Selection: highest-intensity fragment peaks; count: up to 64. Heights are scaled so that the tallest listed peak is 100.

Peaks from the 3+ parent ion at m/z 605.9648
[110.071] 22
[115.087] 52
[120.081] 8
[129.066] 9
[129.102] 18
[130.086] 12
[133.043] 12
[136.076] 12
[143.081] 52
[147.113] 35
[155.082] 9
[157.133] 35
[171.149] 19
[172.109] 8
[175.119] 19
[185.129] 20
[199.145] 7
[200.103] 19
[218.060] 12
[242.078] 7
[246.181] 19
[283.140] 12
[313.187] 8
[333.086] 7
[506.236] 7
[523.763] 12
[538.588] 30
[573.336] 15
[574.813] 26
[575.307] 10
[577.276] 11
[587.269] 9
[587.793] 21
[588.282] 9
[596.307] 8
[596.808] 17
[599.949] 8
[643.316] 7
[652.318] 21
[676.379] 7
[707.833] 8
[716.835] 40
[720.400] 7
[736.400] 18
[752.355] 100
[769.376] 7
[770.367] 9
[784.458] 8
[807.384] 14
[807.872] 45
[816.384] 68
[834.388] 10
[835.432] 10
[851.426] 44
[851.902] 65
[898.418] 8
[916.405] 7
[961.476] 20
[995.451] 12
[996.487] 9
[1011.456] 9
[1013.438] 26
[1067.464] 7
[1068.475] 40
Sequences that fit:
* LAQAEEQLEQESRER [almost certain]
Modified residues: none
Chemical formula: C73H122N24O30
Monoisotopic mass: 1814.8759 Da
Explained intensity: 42%
Bonds covered: 8 of 14
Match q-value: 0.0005
Source protein: Myosin-14 (Myh14, Q6URW6)
Organism: Mus musculus
Neutral mass: 1814.873 Da
Stretches of unproven order: L8-E14
Annotated peaks:
[110.071] 22 "n/a"
[115.087] 52 "n/a"
[120.081] 8 "n/a"
[129.066] 9 "n/a"
[129.102] 18 "n/a"
[130.086] 12 "n/a"
[133.043] 12 "n/a"
[136.076] 12 "n/a"
[143.081] 52 "n/a"
[147.113] 35 "n/a"
[155.082] 9 "n/a"
[157.133] 35 "a2"
[171.149] 19 "n/a"
[172.109] 8 "internal AQ-CO"
[175.119] 19 "y1"
[185.129] 20 "b2"
[199.145] 7 "n/a"
[200.103] 19 "internal AQ"
[218.060] 12 "n/a"
[242.078] 7 "n/a"
[246.181] 19 "n/a"
[283.140] 12 "n/a"
[313.187] 8 "b3"
[333.086] 7 "n/a"
[506.236] 7 "n/a"
[523.763] 12 "y8++"
[538.588] 30 "n/a"
[573.336] 15 "n/a"
[574.813] 26 "n/a"
[575.307] 10 "n/a"
[577.276] 11 "n/a"
[587.269] 9 "n/a"
[587.793] 21 "y9++"
[588.282] 9 "n/a"
[596.307] 8 "n/a"
[596.808] 17 "n/a"
[599.949] 8 "n/a"
[643.316] 7 "y10-H2O++"
[652.318] 21 "y10++"
[676.379] 7 "n/a"
[707.833] 8 "y11-H2O++"
[716.835] 40 "y11++"
[720.400] 7 "n/a"
[736.400] 18 "n/a"
[752.355] 100 "y12++"
[769.376] 7 "n/a"
[770.367] 9 "b7"
[784.458] 8 "n/a"
[807.384] 14 "y13-H2O++"
[807.872] 45 "y13-NH3++"
[816.384] 68 "y13++"
[834.388] 10 "n/a"
[835.432] 10 "n/a"
[851.426] 44 "n/a"
[851.902] 65 "y14++"
[898.418] 8 "n/a"
[916.405] 7 "y7-NH3"
[961.476] 20 "n/a"
[995.451] 12 "n/a"
[996.487] 9 "n/a"
[1011.456] 9 "n/a"
[1013.438] 26 "n/a"
[1067.464] 7 "n/a"
[1068.475] 40 "n/a"

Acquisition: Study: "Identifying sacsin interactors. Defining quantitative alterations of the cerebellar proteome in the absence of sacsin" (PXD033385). The study's record names Homo sapiens and Mus musculus. Conditions of this sample: strain: C57BL/6; material: cerebellum; genotype: Sacs knockout; extract: whole tissue lysate (8 M urea); method: Orbitrap Exploris 480. The enzyme used for digestion was trypsin. Fragmentation method: HCD.